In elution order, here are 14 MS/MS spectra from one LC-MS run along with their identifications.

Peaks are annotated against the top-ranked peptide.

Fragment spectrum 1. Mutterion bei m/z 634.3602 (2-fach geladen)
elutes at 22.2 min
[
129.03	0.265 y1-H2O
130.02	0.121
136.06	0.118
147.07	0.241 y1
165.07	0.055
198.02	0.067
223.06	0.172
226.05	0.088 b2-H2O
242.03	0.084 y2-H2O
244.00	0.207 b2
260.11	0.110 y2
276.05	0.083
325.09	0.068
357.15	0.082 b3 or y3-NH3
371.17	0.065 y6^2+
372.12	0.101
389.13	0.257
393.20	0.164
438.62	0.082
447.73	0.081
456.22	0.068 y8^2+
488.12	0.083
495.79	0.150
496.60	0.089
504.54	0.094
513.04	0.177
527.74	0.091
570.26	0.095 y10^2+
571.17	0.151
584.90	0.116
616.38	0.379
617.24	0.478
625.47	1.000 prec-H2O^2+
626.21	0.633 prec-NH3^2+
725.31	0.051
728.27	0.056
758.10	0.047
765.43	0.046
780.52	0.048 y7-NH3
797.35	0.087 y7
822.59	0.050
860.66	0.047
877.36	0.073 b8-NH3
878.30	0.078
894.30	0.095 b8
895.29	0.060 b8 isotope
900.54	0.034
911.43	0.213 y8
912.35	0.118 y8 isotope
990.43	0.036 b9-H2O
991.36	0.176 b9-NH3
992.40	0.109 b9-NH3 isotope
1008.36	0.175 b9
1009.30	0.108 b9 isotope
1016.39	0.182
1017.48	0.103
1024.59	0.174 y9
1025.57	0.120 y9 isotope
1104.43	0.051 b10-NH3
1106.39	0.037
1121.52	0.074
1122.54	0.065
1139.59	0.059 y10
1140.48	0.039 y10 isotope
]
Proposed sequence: QDLNGRPLNIK, probability 0.99
Protein match: MGC131089 protein (myef2.L, Q32NK0); Residues: 193-203

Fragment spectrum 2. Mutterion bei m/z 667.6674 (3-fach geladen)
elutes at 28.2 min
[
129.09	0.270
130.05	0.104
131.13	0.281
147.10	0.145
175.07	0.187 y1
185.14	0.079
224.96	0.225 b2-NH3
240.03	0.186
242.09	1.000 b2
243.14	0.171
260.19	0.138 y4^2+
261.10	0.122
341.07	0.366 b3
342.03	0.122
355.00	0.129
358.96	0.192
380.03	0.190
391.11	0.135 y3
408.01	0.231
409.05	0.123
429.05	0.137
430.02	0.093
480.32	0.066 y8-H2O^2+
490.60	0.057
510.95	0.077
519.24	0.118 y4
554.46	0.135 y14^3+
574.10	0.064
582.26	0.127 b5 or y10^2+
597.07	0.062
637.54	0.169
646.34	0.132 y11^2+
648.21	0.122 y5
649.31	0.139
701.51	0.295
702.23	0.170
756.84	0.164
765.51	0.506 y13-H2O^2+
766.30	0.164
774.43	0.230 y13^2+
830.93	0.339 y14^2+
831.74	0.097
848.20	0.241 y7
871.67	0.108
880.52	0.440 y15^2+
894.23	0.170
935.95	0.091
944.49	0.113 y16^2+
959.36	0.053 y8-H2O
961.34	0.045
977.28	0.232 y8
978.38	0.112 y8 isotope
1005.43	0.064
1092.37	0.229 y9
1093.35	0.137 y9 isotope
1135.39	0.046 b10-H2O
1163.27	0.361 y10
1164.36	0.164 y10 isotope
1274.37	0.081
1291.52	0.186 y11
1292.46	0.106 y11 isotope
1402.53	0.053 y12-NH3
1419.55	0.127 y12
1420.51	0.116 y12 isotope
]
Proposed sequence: IQVLQQQADEAEEKSER, probability 0.99

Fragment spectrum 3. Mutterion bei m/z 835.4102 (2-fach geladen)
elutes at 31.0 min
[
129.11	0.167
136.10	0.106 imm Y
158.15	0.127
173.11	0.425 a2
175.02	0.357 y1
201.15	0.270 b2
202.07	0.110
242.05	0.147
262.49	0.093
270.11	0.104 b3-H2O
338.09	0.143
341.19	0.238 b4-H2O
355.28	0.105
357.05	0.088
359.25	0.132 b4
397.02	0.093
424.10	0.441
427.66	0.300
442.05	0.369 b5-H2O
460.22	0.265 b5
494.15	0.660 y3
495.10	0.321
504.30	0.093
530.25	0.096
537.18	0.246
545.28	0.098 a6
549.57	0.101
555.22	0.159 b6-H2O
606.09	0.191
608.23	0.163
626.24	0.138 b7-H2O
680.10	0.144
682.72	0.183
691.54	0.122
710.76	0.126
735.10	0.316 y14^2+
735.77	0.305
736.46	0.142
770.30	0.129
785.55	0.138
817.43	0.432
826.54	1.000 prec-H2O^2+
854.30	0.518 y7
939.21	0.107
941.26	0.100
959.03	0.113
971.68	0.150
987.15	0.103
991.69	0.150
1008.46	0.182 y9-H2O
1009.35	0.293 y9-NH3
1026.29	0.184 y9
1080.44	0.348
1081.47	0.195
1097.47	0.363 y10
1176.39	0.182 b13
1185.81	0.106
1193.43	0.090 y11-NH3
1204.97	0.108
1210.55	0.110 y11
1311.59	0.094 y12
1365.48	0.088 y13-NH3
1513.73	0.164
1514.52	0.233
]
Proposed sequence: SLSATIAGDTSGDYRR, probability 0.99
Protein match: Annexin (anxa7.S, A0AA97PYN2); Residues: 505-520

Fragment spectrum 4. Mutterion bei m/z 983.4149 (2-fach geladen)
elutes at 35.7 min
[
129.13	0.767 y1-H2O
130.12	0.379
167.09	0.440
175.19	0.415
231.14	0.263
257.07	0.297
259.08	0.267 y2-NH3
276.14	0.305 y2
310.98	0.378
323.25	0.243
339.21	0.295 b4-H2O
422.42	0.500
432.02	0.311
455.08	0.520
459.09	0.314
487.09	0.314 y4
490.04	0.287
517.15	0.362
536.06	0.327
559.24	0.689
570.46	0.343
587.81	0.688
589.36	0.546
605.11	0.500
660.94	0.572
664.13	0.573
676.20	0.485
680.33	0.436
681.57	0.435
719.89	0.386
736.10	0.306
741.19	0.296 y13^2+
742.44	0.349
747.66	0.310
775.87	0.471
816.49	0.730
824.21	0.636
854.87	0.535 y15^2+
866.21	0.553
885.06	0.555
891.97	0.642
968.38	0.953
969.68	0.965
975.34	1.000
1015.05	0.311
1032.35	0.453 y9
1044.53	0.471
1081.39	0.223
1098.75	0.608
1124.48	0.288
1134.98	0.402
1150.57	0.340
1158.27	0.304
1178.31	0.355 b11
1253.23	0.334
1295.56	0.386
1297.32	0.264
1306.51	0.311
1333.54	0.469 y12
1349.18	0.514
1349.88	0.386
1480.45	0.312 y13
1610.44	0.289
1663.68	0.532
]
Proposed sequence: EAGVEM[Oxidation]GDEEDLSTPNEK, probability 0.90

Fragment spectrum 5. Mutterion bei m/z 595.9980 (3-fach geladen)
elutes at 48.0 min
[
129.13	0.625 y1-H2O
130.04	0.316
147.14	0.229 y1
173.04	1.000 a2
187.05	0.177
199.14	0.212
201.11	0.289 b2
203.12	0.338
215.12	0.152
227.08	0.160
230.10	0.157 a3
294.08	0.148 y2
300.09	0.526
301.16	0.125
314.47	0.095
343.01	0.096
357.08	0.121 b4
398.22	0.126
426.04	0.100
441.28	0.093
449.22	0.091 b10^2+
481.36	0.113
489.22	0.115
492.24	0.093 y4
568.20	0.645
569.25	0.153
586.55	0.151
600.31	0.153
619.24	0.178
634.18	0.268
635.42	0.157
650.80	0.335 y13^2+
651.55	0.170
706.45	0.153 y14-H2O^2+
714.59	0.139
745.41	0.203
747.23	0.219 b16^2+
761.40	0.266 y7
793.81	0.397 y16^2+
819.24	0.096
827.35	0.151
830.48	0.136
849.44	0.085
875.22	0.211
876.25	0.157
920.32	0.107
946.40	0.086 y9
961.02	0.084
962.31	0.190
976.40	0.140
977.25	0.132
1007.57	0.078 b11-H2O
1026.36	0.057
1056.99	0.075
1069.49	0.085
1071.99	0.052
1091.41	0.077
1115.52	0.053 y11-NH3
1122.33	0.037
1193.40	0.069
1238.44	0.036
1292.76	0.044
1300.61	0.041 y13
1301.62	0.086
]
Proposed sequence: TVGVEPAADGKGVIVVM[Oxidation]K, probability 0.90

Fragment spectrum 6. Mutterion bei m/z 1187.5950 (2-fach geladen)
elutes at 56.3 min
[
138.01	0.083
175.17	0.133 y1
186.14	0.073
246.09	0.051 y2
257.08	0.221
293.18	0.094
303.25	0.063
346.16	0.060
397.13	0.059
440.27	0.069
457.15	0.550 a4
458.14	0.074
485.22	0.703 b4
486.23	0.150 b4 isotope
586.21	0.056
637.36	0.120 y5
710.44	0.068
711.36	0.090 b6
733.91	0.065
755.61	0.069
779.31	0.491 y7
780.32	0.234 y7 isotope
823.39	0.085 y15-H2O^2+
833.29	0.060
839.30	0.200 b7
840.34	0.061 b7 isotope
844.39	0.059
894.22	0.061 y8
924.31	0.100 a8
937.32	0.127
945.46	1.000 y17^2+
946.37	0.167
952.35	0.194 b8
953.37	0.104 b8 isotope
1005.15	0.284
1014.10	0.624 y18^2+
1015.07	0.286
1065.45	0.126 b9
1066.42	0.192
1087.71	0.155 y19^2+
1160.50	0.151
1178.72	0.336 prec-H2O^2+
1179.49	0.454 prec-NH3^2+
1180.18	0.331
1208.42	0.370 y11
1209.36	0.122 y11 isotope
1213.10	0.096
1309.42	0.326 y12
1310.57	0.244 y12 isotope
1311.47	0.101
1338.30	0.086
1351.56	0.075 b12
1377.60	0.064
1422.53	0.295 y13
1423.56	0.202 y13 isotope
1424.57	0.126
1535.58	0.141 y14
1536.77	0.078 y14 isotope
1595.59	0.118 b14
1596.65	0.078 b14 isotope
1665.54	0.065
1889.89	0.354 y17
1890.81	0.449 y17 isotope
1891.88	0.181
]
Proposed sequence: SLFHPEQLITGKEDAANNYAR, probability 0.99

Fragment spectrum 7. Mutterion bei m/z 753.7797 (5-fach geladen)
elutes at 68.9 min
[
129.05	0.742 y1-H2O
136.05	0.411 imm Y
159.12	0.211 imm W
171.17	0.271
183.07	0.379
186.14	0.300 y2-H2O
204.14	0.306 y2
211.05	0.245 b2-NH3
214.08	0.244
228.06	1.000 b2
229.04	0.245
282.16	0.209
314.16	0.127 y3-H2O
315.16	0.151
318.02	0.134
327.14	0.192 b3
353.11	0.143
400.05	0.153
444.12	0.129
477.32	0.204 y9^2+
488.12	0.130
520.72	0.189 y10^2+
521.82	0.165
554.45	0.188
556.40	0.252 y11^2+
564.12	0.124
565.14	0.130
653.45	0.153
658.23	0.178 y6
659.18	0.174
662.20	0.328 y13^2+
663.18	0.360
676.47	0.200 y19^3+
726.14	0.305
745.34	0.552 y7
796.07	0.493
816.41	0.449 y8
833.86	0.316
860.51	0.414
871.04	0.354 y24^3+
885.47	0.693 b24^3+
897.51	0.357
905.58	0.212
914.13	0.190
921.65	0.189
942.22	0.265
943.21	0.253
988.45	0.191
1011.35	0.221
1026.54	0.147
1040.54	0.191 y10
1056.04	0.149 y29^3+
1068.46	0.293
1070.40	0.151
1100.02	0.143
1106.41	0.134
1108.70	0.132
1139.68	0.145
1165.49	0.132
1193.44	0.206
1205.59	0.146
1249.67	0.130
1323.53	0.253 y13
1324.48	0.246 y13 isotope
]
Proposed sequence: LNVASDDVKNVIIWGNHSSTQYPDASHASVNLQGK, probability 0.90

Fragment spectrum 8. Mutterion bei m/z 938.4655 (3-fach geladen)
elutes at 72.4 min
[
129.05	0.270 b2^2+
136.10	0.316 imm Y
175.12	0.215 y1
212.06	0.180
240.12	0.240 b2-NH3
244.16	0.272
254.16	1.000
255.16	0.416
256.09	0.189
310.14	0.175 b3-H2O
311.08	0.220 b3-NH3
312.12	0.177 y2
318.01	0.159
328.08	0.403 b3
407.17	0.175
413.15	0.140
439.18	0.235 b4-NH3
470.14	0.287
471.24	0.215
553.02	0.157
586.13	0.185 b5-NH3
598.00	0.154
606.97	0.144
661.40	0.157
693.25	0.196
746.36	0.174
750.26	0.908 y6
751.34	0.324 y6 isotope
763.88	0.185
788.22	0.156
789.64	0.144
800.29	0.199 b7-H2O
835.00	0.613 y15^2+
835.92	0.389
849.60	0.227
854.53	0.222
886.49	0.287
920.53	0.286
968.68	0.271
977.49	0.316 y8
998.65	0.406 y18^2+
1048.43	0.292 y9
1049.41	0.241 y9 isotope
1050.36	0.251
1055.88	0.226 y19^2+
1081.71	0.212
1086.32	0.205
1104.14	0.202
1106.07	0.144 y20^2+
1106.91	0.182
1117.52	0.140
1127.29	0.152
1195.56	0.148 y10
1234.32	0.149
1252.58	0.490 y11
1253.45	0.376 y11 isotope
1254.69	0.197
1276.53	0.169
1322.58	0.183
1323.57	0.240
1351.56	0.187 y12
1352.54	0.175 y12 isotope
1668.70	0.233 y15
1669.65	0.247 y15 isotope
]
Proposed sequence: QQAQFTNPETPGYVGFANLPNQVHR, probability 0.99

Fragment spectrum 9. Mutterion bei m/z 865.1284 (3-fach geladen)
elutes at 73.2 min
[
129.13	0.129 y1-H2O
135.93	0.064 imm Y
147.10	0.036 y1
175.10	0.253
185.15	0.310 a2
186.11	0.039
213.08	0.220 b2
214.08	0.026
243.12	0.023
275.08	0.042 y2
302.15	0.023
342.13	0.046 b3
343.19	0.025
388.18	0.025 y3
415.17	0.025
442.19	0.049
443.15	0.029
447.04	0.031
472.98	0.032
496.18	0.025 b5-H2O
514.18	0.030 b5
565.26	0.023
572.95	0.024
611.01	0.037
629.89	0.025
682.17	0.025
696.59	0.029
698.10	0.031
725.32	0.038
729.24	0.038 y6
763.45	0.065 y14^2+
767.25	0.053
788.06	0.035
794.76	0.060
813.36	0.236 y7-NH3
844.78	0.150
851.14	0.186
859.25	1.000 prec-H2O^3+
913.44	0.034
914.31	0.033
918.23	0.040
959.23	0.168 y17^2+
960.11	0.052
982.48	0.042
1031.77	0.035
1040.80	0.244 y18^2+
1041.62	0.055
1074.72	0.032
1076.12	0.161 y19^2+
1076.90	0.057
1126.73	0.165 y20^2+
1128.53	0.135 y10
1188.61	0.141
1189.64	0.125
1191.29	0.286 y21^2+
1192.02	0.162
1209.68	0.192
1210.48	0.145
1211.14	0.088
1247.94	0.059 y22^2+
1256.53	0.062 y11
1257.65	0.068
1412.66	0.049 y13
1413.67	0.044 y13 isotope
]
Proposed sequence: VLETAYYDILGVKPNSTPDELKK, probability 0.99
Protein match: DnaJ homolog subfamily A member 1 (dnaja1.L, Q8AVG6); Residues: 2-24

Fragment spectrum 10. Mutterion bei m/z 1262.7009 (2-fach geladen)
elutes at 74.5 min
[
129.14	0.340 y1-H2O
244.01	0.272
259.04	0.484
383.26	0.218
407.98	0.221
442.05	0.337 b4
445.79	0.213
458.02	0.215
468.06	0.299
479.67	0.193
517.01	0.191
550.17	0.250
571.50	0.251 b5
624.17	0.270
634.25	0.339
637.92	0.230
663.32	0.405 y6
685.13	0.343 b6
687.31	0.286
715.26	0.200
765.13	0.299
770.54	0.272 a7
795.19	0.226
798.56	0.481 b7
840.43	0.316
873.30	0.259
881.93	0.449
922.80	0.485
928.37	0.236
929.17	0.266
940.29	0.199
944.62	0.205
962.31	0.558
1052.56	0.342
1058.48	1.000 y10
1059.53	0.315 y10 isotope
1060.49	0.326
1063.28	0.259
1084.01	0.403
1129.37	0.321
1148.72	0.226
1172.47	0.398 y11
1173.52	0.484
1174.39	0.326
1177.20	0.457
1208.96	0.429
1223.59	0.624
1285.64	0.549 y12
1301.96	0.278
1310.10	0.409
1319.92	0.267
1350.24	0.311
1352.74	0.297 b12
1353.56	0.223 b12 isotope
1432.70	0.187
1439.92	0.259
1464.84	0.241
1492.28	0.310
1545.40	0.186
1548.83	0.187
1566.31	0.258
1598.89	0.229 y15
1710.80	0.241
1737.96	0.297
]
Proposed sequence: ALKEENIQTVLINPNIATVQTSK, probability 0.90

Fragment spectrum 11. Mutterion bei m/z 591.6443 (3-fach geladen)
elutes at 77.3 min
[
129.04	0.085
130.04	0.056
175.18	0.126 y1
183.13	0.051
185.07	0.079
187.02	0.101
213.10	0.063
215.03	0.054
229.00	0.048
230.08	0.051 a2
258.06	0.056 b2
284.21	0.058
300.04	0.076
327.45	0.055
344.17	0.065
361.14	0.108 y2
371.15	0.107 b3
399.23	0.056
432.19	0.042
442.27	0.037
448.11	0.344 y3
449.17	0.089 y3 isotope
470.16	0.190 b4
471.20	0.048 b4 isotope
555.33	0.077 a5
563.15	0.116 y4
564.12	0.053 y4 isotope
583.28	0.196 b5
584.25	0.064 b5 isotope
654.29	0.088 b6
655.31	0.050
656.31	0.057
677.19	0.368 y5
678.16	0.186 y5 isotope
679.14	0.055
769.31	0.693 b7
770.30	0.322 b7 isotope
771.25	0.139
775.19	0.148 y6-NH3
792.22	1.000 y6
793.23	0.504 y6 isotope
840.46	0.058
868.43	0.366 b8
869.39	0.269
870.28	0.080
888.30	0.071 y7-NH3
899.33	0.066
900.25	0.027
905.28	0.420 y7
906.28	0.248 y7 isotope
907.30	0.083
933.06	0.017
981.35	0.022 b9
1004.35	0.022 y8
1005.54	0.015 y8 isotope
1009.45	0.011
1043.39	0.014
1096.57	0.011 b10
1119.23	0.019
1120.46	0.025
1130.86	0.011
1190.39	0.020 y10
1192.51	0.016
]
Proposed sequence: KEIVLADVIDNDSWR, probability 0.99

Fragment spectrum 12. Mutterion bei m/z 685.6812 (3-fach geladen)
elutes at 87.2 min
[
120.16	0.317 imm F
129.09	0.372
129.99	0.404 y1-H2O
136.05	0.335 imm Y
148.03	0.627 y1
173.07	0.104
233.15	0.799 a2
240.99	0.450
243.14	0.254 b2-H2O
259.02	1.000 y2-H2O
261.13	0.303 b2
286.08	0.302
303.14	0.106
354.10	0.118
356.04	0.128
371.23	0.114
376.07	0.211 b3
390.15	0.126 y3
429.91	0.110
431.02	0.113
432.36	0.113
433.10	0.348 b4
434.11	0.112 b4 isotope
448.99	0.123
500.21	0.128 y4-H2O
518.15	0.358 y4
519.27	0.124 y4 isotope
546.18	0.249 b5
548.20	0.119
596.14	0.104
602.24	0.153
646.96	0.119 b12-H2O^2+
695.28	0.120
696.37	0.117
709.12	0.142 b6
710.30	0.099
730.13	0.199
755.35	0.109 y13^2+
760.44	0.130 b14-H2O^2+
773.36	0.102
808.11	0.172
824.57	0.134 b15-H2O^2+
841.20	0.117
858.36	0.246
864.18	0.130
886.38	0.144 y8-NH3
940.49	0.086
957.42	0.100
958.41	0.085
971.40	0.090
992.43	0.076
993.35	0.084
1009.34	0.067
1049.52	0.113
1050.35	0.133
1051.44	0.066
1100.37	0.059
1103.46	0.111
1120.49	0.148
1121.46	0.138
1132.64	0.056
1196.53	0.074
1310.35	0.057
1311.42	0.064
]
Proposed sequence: FLDGIYVSEKGTVQQLEE, probability 0.99

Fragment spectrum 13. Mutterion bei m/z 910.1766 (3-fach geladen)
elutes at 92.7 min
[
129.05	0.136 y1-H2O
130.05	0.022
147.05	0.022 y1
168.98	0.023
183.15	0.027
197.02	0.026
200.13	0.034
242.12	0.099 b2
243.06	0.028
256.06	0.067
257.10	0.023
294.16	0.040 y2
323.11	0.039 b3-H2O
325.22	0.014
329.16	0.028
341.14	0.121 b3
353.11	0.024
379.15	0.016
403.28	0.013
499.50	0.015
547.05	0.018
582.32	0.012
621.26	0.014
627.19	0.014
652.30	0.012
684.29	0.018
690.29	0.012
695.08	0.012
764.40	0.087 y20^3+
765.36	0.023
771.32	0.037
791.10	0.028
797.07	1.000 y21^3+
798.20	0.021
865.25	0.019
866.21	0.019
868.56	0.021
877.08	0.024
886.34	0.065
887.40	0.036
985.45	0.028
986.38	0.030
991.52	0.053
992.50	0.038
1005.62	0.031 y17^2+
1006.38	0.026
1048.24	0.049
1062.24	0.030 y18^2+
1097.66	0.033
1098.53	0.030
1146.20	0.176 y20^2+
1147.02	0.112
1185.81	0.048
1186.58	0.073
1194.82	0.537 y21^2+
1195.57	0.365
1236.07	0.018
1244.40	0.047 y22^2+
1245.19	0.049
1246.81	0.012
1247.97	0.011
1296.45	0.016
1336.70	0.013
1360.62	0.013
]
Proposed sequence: LKVPPAINQFTQALDRQTATQLFK, probability 0.90

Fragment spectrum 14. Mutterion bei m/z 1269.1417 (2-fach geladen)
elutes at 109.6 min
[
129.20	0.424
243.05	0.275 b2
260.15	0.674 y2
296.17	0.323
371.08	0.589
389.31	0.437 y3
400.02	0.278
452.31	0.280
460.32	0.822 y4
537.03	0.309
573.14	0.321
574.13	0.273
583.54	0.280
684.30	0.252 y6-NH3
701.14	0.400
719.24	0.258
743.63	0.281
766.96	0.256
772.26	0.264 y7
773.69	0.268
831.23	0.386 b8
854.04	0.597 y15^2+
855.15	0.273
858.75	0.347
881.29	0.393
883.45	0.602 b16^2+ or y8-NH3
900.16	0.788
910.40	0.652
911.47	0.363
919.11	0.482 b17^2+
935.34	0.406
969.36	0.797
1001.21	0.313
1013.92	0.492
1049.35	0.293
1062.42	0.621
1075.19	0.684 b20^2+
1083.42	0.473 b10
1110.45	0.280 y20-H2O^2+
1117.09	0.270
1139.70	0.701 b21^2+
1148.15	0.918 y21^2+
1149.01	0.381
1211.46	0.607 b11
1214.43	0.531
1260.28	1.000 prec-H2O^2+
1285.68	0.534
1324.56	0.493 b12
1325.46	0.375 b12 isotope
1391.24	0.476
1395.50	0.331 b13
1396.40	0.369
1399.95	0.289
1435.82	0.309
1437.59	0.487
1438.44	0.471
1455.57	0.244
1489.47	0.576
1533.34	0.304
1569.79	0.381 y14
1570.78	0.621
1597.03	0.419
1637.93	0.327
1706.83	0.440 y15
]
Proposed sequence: LEGDSTDLHDQIAELQAQIAELK, probability 0.99

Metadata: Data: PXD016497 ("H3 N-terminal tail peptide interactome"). Taxon: Xenopus laevis. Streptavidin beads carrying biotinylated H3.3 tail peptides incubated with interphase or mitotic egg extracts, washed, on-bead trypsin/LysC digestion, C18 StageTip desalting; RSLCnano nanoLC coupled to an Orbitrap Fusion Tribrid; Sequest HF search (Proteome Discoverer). Conditions of this sample: material: egg extract; extract: biotinylated H3.3 N-terminal tail peptide pull-down, streptavidin beads. The digest was prepared with trypsin. Fragmented by HCD. Low-resolution MS/MS; allow 0.5 m/z on fragment masses.